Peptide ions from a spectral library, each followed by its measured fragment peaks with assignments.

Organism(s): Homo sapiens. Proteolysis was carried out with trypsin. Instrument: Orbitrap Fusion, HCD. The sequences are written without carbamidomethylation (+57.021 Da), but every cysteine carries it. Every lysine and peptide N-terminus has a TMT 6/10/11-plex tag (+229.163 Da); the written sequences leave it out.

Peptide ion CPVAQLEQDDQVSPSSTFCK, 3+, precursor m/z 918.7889
120.080|5 imm. F
157.097|13 int SP-CO
175.119|6
185.091|14 int SP
200.103|9 int AQ
226.083|5
226.260|6
227.066|5
230.170|48 tag ion
231.061|6 int DD
240.097|15 int EQ-H2O
243.133|8 int LE
244.093|15 int QD
248.179|5
254.113|7 int SPS-H2O
258.109|7 int EQ
272.124|5 int SPS
279.666|10
293.664|9
298.139|6
329.183|11
341.105|7
342.091|6
355.117|6
359.118|16 int QDD
362.206|9 a1
371.194|5 int QLE
376.145|5
376.275|31 y1
390.200|41 b1
393.212|11
433.216|12
449.755|8
469.167|6
470.151|9
487.174|5 int QDDQ
487.256|5 b2
528.270|9 y7++
536.306|40 y2
558.327|12 a3
586.320|52 b3
657.357|49 b4
674.384|6
683.372|34 y3
757.423|10 a5
781.355|5
784.423|22 y4
785.417|100 b5
870.502|6 a6
871.456|22 y5
898.500|42 b6
958.487|18 y6
999.546|5 a7
1027.543|43 b7
1037.524|5 y7-H2O
1055.536|71 y7
1124.555|5 y8-H2O
1142.568|61 y8
1155.598|9 b8
1241.642|11 y9
1270.626|7 b9
1271.645|5
1385.659|14 b10
1513.713|9 b11
Reliability: near certain

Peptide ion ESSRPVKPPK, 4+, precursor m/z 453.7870
156.124|6
158.092|6
169.133|9
173.150|6
175.118|18
226.262|14
230.170|100 tag ion
237.168|7 y2++
248.180|84
277.698|6
285.695|9 y3++
288.204|11
315.201|7
319.211|6
345.192|32 b4++
359.213|9 b1
370.709|24
376.276|34 y1
384.710|7 b5-H2O++
405.594|7
415.263|7
430.261|54
436.269|7
439.021|6
439.236|6
444.261|20
446.247|7 b2
449.288|8 p-H2O++++
464.321|15 y4++
473.327|78 y2
485.319|10 y9+++
485.629|18
501.795|8
528.330|12
533.274|9 b3
546.666|7
547.339|11
550.307|10
552.005|41
552.339|61
553.008|77
553.340|90
554.385|10 int PVK
556.831|29
562.381|26 y6++
570.379|33 y3
601.357|23
601.858|26
602.359|27
602.861|44
613.369|12 b7-NH3++
618.300|14
672.348|16 b4-NH3
748.438|10
748.954|11
749.439|11
750.440|11
751.456|22
752.450|17
859.525|10
887.519|11
1043.598|6
1049.607|6
1051.614|6
Reliability: near certain